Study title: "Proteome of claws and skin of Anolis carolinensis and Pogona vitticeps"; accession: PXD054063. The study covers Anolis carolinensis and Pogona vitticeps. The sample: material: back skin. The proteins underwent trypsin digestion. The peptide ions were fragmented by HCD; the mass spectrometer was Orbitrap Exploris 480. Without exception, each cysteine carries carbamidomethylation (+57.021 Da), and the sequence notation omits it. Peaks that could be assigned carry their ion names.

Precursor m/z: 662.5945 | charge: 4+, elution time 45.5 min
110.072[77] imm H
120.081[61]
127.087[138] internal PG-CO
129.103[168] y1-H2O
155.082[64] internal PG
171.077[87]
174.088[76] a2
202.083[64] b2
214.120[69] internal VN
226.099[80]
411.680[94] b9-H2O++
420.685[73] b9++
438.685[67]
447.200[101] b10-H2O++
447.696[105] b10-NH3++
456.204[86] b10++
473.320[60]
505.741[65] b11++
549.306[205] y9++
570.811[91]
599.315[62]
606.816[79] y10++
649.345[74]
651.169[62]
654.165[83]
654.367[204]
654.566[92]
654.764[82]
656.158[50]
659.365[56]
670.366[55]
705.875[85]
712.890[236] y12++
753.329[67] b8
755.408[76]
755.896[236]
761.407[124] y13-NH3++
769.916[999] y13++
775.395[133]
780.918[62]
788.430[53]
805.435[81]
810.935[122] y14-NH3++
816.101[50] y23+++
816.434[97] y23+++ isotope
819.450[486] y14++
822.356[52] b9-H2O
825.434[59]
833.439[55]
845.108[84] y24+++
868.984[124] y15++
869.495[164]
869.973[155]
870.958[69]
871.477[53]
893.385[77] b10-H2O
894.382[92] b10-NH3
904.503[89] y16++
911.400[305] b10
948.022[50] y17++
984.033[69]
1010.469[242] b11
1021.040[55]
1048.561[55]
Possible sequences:
  NSSGHAQASAVVNVLDRPGPCRNLK [highly likely]
Modifications: only the fixed ones
Chemical formula: C109H183N39O36S
Cleavages seen: 10 of 24
Species: Pogona vitticeps